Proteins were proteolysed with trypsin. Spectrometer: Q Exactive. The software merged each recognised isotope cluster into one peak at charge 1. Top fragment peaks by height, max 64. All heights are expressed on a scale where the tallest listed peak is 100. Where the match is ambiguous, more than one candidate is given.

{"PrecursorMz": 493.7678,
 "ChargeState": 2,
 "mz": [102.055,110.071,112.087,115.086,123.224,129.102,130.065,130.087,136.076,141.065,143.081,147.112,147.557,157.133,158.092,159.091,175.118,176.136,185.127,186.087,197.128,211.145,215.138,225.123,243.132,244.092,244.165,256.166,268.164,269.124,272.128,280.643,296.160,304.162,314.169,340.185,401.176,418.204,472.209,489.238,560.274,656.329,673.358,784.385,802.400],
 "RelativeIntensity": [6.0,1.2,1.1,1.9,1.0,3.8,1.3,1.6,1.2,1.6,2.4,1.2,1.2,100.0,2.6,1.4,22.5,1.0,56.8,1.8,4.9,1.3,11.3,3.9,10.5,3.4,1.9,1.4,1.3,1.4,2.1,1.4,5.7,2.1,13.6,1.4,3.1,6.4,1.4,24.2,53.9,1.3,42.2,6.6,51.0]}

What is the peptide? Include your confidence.
ALELAANER
Conf.: 0.99

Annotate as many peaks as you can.
102.06 imm. E, 112.09 imm. R-NH3, 115.09 internal-AA-CO, 143.08 internal-AA, 157.13 a2, 158.09 y1-NH3, 175.12 y1, 185.13 b2, 186.09 internal-AN, 215.14 internal-LE-CO, 225.12 internal-LE-H2O, 243.13 internal-LE, 244.09 internal-NE, 256.17 internal-LAA, 272.13 y5-NH3++, 280.64 y5++, 296.16 b3-H2O, 304.16 y2, 314.17 b3, 401.18 y3-NH3, 418.20 y3, 472.21 y4-NH3, 489.24 y4, 560.27 y5, 656.33 y6-NH3, 673.36 y6, 784.39 y7-H2O, 802.40 y7

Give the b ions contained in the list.
b2 and b3.